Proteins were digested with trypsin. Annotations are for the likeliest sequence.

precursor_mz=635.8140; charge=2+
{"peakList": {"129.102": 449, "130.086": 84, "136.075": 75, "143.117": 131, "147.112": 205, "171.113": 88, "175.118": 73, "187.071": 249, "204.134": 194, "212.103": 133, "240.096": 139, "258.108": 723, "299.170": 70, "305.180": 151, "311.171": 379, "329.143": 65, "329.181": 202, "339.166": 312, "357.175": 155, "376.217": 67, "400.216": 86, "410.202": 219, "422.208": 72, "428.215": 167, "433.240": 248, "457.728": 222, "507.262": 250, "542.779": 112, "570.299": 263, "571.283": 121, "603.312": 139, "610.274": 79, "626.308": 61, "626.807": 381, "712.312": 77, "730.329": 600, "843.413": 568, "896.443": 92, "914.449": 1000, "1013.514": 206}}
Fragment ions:
| m/z | ion |
|---|---|
| 147.112 | y1 |
| 204.134 | y2 |
| 305.180 | y3 |
| 376.217 | y4 |
| 433.240 | y5 |
| 570.299 | y6 |
| 730.329 | y7 |
| 843.413 | y8 |
| 422.208 | y8^2 |
| 914.449 | y9 |
| 457.728 | y9^2 |
| 1013.514 | y10 |
| 507.262 | y10^2 |
| 542.779 | y11^2 |
| 187.071 | b2 |
| 258.108 | b3 |
| 357.175 | b4 |
| 428.215 | b5 |
| 129.102 | y1-18 |
| 130.086 | y1-17 |
| 712.312 | y7-18 |
| 896.443 | y9-18 |
| 240.096 | b3-18 |
| 339.166 | b4-18 |
| 410.202 | b5-18 |
| 329.181 | a4 |
| 400.216 | a5 |
| 626.807 | precursor-18^2 |
| 143.117 | internal-AV-28 |
| 171.113 | internal-AV |
| 299.170 | internal-GAVA |
Assignment: EGAVAIC(+57.02)HGATGK
Confidence in the match: almost certain, 99%
Elemental formula: C52H87N17O18S; Theoretical neutral mass: 1269.6136 Da; Explained intensity: 87%; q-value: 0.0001; Residues whose order the peaks leave open: E1-G2